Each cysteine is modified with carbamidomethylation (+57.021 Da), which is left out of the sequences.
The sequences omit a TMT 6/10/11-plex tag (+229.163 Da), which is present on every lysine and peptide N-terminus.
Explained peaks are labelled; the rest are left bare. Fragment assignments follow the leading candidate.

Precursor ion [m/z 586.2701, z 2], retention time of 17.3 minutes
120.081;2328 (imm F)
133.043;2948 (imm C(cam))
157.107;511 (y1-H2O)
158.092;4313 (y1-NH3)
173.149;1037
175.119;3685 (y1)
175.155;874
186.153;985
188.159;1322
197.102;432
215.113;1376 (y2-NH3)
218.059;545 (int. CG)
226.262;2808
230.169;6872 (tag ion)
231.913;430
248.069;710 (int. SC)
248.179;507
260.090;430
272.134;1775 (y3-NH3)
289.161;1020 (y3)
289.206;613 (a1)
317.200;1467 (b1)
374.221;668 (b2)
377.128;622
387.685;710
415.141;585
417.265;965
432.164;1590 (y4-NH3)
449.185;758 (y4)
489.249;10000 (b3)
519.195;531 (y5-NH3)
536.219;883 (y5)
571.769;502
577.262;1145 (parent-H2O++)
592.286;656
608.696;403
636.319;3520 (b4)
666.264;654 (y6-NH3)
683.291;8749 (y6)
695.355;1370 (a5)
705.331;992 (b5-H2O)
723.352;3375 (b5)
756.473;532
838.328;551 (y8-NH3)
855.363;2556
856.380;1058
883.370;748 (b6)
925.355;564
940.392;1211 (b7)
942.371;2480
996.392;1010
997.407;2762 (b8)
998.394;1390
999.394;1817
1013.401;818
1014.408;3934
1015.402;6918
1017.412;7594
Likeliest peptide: SGDFSCGGR (very strong, 99%)
PTMs: only the fixed ones
Chemical formula: C44[13C]4H75N14[15N]O17S
Mass error: -2.9 ppm
Protein's organism: Homo sapiens
Precursor neutral mass: 1170.526 Da
Order taken from the database: none

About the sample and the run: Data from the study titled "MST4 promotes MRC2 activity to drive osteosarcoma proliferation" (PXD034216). Organism of origin: Homo sapiens. Conditions of this sample: strain: SaOS-2; material: osteosarcoma cells; tmt mix: MST4 overexpression and empty vector control, three replicates each. Enzymatic digestion was performed using trypsin. MS/MS on Orbitrap Fusion, fragmentation by HCD.